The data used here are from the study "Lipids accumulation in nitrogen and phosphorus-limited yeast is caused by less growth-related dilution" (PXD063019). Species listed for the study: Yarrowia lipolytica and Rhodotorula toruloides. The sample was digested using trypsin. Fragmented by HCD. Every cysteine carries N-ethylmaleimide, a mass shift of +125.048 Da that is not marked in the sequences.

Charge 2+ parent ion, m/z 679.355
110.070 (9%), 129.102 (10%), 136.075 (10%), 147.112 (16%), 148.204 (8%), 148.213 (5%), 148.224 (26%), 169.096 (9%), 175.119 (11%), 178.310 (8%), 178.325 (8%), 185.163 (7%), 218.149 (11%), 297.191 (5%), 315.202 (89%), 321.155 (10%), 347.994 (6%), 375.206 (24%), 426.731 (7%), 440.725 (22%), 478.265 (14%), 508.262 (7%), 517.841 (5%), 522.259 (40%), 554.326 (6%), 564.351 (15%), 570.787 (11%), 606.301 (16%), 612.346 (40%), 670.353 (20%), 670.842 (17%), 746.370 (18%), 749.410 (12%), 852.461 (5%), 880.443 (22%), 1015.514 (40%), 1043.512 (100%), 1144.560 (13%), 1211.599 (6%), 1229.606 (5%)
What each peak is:
1043.51: b9
315.20: y3
522.26: b9^2
612.35: b6
1015.51: a9
375.21: b7^2
440.73: b8^2
880.44: b8
670.35: precursor-H2O^2
746.37: y6
670.84: precursor-NH3^2
606.30: b11^2
147.11: y1
478.27: y4
749.41: b7
218.15: y2
570.79: b10^2
129.10: y1-H2O
136.08: imm(Y)
110.07: imm(H)
169.10: int PA
1211.60: b11
297.19: y3-H2O
Plausible peptides:
1. RLGLGDHMYPAK [99%]
Mods: none
Explained intensity: 79%
Bonds covered: 6 of 11
Measured neutral mass: 1356.695 Da
Residues whose order the peaks leave open: R1-D6